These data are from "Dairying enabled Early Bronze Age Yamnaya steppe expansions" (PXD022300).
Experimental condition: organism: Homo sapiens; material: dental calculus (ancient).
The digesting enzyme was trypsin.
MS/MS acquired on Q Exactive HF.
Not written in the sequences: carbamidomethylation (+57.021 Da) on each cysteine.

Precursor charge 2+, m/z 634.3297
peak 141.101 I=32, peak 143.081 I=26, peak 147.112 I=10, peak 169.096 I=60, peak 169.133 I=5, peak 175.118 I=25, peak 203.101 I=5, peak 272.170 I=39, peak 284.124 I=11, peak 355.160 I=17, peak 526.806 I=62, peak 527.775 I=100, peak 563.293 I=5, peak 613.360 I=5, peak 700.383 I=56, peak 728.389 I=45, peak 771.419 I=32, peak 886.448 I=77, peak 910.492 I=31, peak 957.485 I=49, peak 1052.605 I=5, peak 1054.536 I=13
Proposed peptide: AAAPAN(deam)APEDVIK 0.99
Chemical formula: C55H90N14O20
Mass error: -0.6 ppm
Bonds covered: 7 of 12
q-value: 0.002
Ion assignments: 141.101 = AP-CO internal; 143.081 = b2; 147.112 = y1; 169.096 = AP internal; 284.124 = PAN(deam) internal; 355.160 = APAN(deam) internal; 527.775 = y10 2+; 563.293 = y11 2+; 700.383 = y6; 771.419 = y7; 886.448 = y8; 957.485 = y9; 1054.536 = y10